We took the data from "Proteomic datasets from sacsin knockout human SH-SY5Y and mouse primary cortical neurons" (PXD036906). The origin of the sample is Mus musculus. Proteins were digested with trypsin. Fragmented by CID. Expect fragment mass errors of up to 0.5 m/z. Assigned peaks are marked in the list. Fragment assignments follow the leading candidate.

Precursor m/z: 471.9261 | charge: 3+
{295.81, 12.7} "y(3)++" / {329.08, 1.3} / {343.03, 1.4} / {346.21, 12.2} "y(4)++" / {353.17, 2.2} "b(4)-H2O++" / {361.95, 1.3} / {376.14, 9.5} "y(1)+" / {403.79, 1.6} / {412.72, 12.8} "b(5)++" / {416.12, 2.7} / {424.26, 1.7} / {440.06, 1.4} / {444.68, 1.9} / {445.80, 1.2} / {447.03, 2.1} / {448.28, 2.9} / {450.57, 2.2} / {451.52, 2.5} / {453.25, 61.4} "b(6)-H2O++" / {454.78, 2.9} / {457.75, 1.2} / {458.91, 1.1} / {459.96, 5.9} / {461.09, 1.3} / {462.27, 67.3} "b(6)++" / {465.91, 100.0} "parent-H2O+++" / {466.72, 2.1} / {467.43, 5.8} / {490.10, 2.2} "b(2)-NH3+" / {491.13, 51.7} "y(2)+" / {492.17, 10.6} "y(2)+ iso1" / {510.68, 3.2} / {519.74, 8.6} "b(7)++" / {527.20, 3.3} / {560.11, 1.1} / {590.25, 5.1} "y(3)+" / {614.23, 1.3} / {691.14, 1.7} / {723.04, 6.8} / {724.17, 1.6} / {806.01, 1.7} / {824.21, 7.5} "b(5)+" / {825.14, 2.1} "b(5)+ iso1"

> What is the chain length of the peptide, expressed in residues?
Length: 8 residues.

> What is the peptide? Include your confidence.
(+229.16)-YNSETVDK(+229.16), 95%

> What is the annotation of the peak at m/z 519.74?
m/z 519.74, ion b(7)++, the first 7 residues (YNSETVD), charge 2+.

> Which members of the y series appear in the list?
y1, y2, y3 and y4.

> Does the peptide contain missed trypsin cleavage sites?
No, none.

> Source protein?
Nardilysin (Nrdc, Q8BHG1), residues 997 to 1004.